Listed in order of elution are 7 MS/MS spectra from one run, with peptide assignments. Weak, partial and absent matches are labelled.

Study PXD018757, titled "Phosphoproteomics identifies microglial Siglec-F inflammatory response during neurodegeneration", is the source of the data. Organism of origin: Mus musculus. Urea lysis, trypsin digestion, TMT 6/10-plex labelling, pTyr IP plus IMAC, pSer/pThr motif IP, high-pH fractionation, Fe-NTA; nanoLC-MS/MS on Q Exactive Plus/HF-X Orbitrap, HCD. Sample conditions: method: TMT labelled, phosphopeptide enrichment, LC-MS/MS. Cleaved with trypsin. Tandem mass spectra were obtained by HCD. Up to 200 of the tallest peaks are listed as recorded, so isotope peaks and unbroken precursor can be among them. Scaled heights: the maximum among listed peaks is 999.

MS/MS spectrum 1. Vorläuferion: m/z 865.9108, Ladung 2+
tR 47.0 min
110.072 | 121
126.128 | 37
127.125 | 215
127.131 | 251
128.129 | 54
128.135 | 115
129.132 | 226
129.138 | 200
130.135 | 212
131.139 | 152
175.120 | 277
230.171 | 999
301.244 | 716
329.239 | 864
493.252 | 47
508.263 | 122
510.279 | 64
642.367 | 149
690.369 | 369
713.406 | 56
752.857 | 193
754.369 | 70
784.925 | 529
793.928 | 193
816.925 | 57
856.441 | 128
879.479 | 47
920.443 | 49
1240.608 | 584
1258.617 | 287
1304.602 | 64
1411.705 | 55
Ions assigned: 110.07 immonium H; 126.13 tag reporter; 127.13 tag reporter; 127.13 tag reporter; 128.13 tag reporter; 128.14 tag reporter; 129.13 tag reporter; 129.14 tag reporter; 130.14 tag reporter; 131.14 tag reporter; 175.12 y1; 230.17 whole tag; 301.24 a1; 329.24 b1; 493.25 y4-NH3; 510.28 y4; 642.37 b4; 690.37 y6-CH4SO; 713.41 b5; 754.37 y6; 816.93 parent-H3PO4^2; 879.48 b7-H3PO4; 920.44 y8-H3PO4; 1304.60 y12-H3PO4
Plausible peptides: {"(+229.16)-VPSEAPS(+79.97)PM(+15.99)PTHR": "very strong"}

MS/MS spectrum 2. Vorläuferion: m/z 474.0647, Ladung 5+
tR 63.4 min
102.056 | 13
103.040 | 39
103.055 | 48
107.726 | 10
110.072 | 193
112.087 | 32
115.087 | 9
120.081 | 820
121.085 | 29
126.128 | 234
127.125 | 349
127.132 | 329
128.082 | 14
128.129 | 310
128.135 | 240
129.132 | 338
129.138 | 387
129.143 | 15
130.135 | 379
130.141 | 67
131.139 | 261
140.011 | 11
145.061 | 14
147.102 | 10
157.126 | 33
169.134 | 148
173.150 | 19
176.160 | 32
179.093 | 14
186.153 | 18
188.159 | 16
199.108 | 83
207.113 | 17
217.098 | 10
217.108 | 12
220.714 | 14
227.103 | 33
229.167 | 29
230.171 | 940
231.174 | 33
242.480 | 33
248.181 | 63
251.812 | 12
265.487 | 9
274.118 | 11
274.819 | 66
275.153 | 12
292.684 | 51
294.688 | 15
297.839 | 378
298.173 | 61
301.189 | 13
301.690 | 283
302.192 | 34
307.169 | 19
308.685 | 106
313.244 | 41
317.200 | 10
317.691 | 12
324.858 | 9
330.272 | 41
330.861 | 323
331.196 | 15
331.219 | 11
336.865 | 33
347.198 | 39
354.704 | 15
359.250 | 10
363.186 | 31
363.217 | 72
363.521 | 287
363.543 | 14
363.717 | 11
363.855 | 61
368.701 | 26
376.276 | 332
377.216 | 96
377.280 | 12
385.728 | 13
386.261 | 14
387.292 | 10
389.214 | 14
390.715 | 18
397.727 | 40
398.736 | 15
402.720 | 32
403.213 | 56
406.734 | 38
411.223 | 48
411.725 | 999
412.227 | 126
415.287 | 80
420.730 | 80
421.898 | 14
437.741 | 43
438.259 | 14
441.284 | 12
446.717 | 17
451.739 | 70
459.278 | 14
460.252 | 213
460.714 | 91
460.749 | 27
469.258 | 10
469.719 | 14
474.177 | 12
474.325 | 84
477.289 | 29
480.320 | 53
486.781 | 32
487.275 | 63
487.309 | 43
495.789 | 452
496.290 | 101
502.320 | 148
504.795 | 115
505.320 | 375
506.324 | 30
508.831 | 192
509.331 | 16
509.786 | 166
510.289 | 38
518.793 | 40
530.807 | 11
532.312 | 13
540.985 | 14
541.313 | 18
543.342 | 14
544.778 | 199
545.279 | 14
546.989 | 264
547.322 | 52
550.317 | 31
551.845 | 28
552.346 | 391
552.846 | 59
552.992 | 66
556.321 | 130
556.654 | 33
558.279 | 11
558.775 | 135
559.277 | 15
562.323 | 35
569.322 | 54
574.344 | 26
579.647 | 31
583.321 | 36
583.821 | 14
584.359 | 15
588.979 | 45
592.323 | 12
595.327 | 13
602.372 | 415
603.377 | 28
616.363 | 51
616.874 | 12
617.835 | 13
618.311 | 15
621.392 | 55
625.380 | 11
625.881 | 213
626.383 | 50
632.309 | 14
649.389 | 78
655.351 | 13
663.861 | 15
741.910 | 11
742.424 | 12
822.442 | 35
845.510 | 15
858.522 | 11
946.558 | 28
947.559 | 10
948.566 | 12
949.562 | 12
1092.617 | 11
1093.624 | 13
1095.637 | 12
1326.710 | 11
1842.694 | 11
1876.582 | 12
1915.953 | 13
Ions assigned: 102.06 immonium E; 110.07 immonium H; 112.09 immonium R-NH3; 120.08 immonium F; 121.09 immonium F isotope; 126.13 tag reporter; 127.13 tag reporter; 127.13 tag reporter; 128.13 tag reporter; 128.14 tag reporter; 129.13 tag reporter; 129.14 tag reporter; 129.14 tag reporter; 130.14 tag reporter; 130.14 tag reporter; 131.14 tag reporter; 145.06 internal SG; 199.11 internal PE-CO; 227.10 internal PE; 230.17 whole tag; 231.17 whole tag isotope; 251.81 b4^3; 292.68 y3-H2O^2; 301.69 y3^2; 302.19 y3^2 isotope; 308.69 b3^2; 331.22 b1; 359.25 y1-NH3; 368.70 b4-NH3^2; 376.28 y1; 377.22 b4^2; 377.28 y1 isotope; 387.29 internal GK(+229.16)-CO; 411.73 b5-H3PO4^2; 412.23 b5-H3PO4^2 isotope; 415.29 internal GK(+229.16); 460.25 b6-H3PO4^2; 460.71 b5^2; 480.32 y4^2; 487.31 y2-H2O; 502.32 internal SGK(+229.16); 505.32 y2; 506.32 y2 isotope; 508.83 y5^2; 509.33 y5^2 isotope; 509.79 b7-H3PO4^2; 510.29 b7-H3PO4^2 isotope; 543.34 y6-H2O^2; 552.35 y6^2; 552.85 y6^2 isotope; 558.78 b7^2; 559.28 b7^2 isotope; 583.32 b8-H3PO4^2; 583.82 b8-H3PO4^2 isotope; 584.36 y3-H2O; 588.98 b11^3; 592.32 parent^4; 602.37 y3; 603.38 y3 isotope; 616.36 b3; 616.87 y7-H2O^2; 625.88 y7^2; 626.38 y7^2 isotope; 632.31 b8^2; 649.39 internal FSGK(+229.16); 655.35 b10-H3PO4^2; 822.44 b5-H3PO4; 845.51 internal PVFSGK(+229.16)
Plausible peptides: {"(+229.16)-TERHS(+79.97)PVFSGK(+229.16)PEK(+229.16)": "very strong"}

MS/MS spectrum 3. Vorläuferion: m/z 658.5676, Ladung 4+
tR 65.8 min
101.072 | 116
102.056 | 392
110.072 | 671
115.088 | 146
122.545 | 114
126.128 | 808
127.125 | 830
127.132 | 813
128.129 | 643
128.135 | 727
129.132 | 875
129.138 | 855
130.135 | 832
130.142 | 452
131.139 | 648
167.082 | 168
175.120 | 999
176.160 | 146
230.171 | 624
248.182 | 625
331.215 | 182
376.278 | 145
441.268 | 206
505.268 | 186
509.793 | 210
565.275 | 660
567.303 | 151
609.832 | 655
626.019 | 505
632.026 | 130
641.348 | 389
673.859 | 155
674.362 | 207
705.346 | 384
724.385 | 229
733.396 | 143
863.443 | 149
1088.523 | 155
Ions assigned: 101.07 immonium Q; 102.06 immonium E; 126.13 tag reporter; 127.13 tag reporter; 127.13 tag reporter; 128.13 tag reporter; 128.14 tag reporter; 129.13 tag reporter; 129.14 tag reporter; 130.14 tag reporter; 130.14 tag reporter; 131.14 tag reporter; 175.12 y1; 230.17 whole tag; 331.22 y3^2; 441.27 b2-CH4SO; 505.27 b2; 509.79 y6^2; 567.30 y7^2; 641.35 b4-CH4SO; 673.86 y9^2; 674.36 y9^2 isotope; 705.35 b4; 724.39 y10^2
Plausible peptides: {"(+229.16)-M(+15.99)QAESQS(+79.97)PTNVDLEDK(+229.16)ER": "moderate", "(+229.16)-M(+15.99)QAES(+79.97)QSPTNVDLEDK(+229.16)ER": "very weak"}

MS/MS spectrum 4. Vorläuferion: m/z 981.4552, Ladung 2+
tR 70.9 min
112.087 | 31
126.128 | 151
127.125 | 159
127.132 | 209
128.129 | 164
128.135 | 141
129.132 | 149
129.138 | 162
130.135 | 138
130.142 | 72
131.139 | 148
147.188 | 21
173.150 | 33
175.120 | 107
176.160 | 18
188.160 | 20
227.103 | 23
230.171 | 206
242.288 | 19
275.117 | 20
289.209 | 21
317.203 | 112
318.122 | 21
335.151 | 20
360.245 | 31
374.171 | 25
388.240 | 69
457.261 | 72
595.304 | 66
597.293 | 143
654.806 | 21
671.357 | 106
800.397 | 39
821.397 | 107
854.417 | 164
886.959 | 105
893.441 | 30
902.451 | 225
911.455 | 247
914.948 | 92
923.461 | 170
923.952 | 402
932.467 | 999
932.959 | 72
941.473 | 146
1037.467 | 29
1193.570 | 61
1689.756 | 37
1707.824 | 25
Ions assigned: 112.09 immonium R-NH3; 126.13 tag reporter; 127.13 tag reporter; 127.13 tag reporter; 128.13 tag reporter; 128.14 tag reporter; 129.13 tag reporter; 129.14 tag reporter; 130.14 tag reporter; 130.14 tag reporter; 131.14 tag reporter; 175.12 y1; 227.10 internal PE; 230.17 whole tag; 289.21 a1; 317.20 b1; 318.12 y2-NH3; 335.15 y2; 360.25 a2; 374.17 internal PEF; 388.24 b2; 457.26 b3-H3PO4; 595.30 y4; 597.29 y9^2; 654.81 y10^2; 671.36 b5-H3PO4; 800.40 b6-H3PO4; 821.40 y6; 932.47 parent-H3PO4^2; 1193.57 y9
Plausible peptides: {"(+229.16)-SAS(+79.97)VDESRPEFIC(+57.02)R": "very strong"}

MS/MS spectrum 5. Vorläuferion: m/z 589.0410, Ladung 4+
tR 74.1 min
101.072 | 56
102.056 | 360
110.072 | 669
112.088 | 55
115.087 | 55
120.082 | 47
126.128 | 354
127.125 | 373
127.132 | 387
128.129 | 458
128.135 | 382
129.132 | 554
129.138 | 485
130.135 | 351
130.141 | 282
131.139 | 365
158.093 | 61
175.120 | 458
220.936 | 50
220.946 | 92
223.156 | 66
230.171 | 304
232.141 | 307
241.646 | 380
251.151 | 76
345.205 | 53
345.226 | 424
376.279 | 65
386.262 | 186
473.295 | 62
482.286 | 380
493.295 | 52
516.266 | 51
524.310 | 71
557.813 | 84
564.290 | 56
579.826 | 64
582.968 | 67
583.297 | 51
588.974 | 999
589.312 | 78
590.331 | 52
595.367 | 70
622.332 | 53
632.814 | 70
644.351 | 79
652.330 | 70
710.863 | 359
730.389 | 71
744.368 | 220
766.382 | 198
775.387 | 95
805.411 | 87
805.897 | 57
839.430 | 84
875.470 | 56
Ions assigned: 102.06 immonium E; 110.07 immonium H; 112.09 immonium R-NH3; 126.13 tag reporter; 127.13 tag reporter; 127.13 tag reporter; 128.13 tag reporter; 128.14 tag reporter; 129.13 tag reporter; 129.14 tag reporter; 130.14 tag reporter; 130.14 tag reporter; 131.14 tag reporter; 158.09 y1-NH3; 175.12 y1; 223.16 internal LH-CO; 230.17 whole tag; 232.14 y2; 241.65 y4^2; 251.15 internal LH; 345.23 y3; 386.26 b3-H3PO4^2; 482.29 y4; 564.29 b5^2; 579.83 b6-H3PO4^2; 595.37 y5; 644.35 b7-H3PO4^2; 766.38 b9-H3PO4^2
Plausible peptides: {"(+229.16)-K(+229.16)TT(+79.97)EEEEEDELHIGR": "moderate", "(+229.16)-K(+229.16)T(+79.97)TEEEEEDELHIGR": "very weak"}

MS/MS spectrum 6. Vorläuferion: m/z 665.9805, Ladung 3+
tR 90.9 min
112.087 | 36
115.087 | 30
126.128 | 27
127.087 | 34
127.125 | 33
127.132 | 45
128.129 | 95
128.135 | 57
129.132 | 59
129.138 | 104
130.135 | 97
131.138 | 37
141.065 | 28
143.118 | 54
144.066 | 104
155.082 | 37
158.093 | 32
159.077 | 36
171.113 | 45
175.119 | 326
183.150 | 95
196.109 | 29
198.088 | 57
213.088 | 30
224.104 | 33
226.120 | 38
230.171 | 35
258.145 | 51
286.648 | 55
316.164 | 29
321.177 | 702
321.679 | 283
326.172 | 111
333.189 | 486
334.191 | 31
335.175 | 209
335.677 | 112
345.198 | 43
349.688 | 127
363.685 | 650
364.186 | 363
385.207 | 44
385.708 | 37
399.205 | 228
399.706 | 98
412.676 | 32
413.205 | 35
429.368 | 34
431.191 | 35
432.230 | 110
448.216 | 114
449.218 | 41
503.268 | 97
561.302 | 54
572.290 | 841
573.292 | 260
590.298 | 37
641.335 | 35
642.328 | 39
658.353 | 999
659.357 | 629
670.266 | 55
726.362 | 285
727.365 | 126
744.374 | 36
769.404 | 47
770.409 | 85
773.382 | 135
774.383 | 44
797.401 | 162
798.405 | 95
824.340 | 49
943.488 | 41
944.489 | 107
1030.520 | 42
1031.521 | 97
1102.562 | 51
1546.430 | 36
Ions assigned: 112.09 immonium R-NH3; 126.13 tag reporter; 127.09 internal PG-CO; 127.13 tag reporter; 127.13 tag reporter; 128.13 tag reporter; 128.14 tag reporter; 129.13 tag reporter; 129.14 tag reporter; 130.14 tag reporter; 131.14 tag reporter; 141.07 internal SA-H2O; 143.12 internal GL-CO; 155.08 internal PG; 158.09 y1-NH3; 159.08 internal SA; 171.11 internal GL; 175.12 y1; 213.09 internal DP; 226.12 internal PGA; 230.17 whole tag; 258.15 internal SGL; 316.16 y3-NH3; 326.17 internal LDP; 333.19 y3; 334.19 y3 isotope; 345.20 b1; 413.21 internal PLDS; 431.19 y4-NH3; 432.23 b2; 448.22 y4; 449.22 y4 isotope; 503.27 b3; 561.30 y5; 572.29 b4-H3PO4; 573.29 b4-H3PO4 isotope; 658.35 y6; 659.36 y6 isotope; 670.27 b4; 726.36 b6-H3PO4; 727.37 b6-H3PO4 isotope; 773.38 y7; 774.38 y7 isotope; 797.40 b7-H3PO4; 798.41 b7-H3PO4 isotope; 824.34 b6; 943.49 y9; 1030.52 y10
Plausible peptides: {"(+229.16)-DSAS(+79.97)PGAASGLDPLDSAR": "very strong"}

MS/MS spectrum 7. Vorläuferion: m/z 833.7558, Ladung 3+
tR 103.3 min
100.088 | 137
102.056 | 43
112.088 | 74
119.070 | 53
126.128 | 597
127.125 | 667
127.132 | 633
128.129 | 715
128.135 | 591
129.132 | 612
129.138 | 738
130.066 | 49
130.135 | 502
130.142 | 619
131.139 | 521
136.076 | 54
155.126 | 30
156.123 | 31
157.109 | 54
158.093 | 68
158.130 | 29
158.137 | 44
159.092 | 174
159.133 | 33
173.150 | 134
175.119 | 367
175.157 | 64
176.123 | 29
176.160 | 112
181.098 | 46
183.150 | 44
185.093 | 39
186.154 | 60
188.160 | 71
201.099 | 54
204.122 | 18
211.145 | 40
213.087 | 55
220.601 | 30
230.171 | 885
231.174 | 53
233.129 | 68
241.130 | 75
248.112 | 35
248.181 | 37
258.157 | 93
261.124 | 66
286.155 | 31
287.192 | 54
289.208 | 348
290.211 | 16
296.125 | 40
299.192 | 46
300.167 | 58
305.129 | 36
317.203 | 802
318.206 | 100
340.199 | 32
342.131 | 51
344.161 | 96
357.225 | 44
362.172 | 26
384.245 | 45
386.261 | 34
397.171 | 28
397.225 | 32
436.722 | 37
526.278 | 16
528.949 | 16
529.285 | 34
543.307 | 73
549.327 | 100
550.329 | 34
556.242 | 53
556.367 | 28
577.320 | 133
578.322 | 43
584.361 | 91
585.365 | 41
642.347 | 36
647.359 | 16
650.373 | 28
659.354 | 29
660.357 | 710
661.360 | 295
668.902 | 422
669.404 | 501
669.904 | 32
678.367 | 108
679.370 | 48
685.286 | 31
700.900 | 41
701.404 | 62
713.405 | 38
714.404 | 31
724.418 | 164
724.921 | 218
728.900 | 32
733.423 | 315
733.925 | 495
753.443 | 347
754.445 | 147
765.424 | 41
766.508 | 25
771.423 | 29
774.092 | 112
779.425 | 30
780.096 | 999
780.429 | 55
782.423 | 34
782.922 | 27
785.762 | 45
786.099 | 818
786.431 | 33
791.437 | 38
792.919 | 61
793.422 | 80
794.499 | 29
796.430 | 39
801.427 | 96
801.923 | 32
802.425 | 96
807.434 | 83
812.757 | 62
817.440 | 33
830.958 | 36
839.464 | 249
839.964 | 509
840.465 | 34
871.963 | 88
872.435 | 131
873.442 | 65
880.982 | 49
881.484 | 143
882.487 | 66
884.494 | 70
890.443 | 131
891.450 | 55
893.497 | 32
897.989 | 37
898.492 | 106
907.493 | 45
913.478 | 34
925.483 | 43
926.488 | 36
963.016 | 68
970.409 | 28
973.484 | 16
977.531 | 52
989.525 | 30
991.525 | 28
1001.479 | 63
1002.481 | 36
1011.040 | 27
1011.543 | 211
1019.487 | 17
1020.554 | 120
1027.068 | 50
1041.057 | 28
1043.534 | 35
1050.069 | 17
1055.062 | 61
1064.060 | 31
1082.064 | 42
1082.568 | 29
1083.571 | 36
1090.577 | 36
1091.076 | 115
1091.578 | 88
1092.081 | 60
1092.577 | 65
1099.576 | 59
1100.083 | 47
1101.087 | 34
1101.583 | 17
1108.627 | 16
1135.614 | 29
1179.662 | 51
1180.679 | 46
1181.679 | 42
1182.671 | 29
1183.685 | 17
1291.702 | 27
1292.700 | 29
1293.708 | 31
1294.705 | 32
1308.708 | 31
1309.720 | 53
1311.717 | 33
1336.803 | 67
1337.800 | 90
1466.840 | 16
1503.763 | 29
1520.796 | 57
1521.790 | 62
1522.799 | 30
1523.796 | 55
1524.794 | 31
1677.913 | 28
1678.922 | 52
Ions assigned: 102.06 immonium E; 112.09 immonium R-NH3; 126.13 tag reporter; 127.13 tag reporter; 127.13 tag reporter; 128.13 tag reporter; 128.14 tag reporter; 129.13 tag reporter; 129.14 tag reporter; 130.14 tag reporter; 130.14 tag reporter; 131.14 tag reporter; 136.08 immonium Y; 157.11 y1-H2O; 158.09 y1-NH3; 159.09 immonium W; 175.12 y1; 176.12 y1 isotope; 230.17 whole tag; 231.17 whole tag isotope; 258.16 y2-CH4SO; 289.21 a1; 290.21 a1 isotope; 305.13 y2-NH3; 317.20 b1; 318.21 b1 isotope; 342.13 internal PDE; 357.23 y3-CH4SO; 386.26 a2; 397.23 internal PIW; 543.31 y4-CH4SO; 549.33 a3; 550.33 a3 isotope; 577.32 b3; 578.32 b3 isotope; 584.36 internal EPK(+229.16); 585.37 internal EPK(+229.16) isotope; 660.36 b4-H3PO4; 661.36 b4-H3PO4 isotope; 668.90 y9-CH4SO^2; 669.40 y9-CH4SO^2 isotope; 669.90 y9-CH4SO^2 2nd isotope; 700.90 y9^2; 701.40 y9^2 isotope; 713.41 internal EPK(+229.16)E; 714.40 internal EPK(+229.16)E isotope; 733.42 y10-CH4SO^2; 733.93 y10-CH4SO^2 isotope; 753.44 y6-CH4SO; 754.45 y6-CH4SO isotope; 765.42 y10^2; 792.92 b10-H3PO4^2; 793.42 b10-H3PO4^2 isotope; 794.50 internal PK(+229.16)EPI; 817.44 y6; 872.44 b6-H3PO4; 873.44 b6-H3PO4 isotope; 882.49 y7-CH4SO; 890.44 b11^2; 897.99 b12-H3PO4^2; 925.48 internal PDEPK(+229.16)E; 926.49 internal PDEPK(+229.16)E isotope; 970.41 b6; 1001.48 b7-H3PO4; 1002.48 b7-H3PO4 isotope; 1336.80 y9-CH4SO; 1337.80 y9-CH4SO isotope; 1677.91 y12-CH4SO; 1678.92 y12-CH4SO isotope
Plausible peptides: {"(+229.16)-SPYT(+79.97)PDEPK(+229.16)EPIWVM(+15.99)R": "very strong"}